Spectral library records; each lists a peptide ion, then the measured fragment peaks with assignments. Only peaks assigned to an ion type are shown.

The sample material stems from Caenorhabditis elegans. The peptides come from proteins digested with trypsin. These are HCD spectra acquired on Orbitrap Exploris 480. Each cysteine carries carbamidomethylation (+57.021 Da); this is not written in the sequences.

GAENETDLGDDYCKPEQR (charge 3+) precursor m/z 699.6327
(129.065, 0.570) <b2>
(303.174, 0.217) <y2>
(394.126, 0.215) <internal DDY>
(529.272, 0.935) <y4>
(634.270, 1.000) <y10^2+>
(690.812, 0.581) <y11^2+>
(748.322, 0.779) <y12^2+>
(798.848, 0.893) <y13^2+>
(817.392, 0.225) <y6>
(863.367, 0.368) <y14^2+>
(920.396, 0.489) <y15^2+>
(1267.534, 0.232) <y10>
Match confidence: 99%

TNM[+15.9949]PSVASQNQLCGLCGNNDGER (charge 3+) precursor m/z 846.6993
(133.043, 0.138) <Imm-C(cam)>
(175.118, 0.210) <y1>
(216.096, 0.448) <b2>
(243.109, 0.218) <internal QN>
(331.142, 0.126) <internal LCG>
(361.182, 0.425) <y3>
(363.131, 0.329) <b3>
(461.177, 0.187) <y8^2+>
(476.207, 0.082) <y4>
(590.249, 0.092) <y5>
(626.251, 0.144) <y11^2+>
(628.274, 0.115) <b6-H2O>
(646.286, 0.214) <b6>
(700.284, 0.092) <b7-NH3>
(704.295, 0.171) <y6>
(717.321, 0.187) <b7>
(761.312, 0.532) <y7>
(904.327, 0.088) <y8-NH3>
(921.342, 1.000) <y8>
(1034.426, 0.190) <y9>
(1091.446, 0.748) <y10>
(1174.499, 0.131) <b11>
(1251.472, 0.922) <y11>
(1364.569, 0.273) <y12>
Match confidence: 99%